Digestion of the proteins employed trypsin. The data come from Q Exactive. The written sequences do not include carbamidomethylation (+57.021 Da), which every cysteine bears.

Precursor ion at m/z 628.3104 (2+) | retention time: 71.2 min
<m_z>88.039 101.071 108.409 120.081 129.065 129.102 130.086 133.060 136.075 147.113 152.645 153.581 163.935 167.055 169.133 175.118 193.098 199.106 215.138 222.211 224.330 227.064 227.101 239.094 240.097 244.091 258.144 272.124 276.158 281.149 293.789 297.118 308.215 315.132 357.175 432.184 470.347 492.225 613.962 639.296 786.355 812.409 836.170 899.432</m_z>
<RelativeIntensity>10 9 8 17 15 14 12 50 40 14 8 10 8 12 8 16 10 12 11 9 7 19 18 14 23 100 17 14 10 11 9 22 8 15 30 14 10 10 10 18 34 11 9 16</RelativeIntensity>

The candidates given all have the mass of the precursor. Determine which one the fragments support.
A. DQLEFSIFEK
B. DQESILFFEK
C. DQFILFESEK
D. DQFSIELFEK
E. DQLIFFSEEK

E = DQLIFFSEEK.

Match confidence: 99%
Peaks accounted for: 147.113 -> y1 | 276.158 -> y2 | 492.225 -> y4 | 639.296 -> y5 | 786.355 -> y6 | 244.091 -> b2 | 357.175 -> b3 | 129.102 -> y1-H2O | 130.086 -> y1-NH3 | 258.144 -> y2-H2O | 227.064 -> b2-NH3 | 88.039 -> a1 | 101.071 -> Q immonium | 120.081 -> F immonium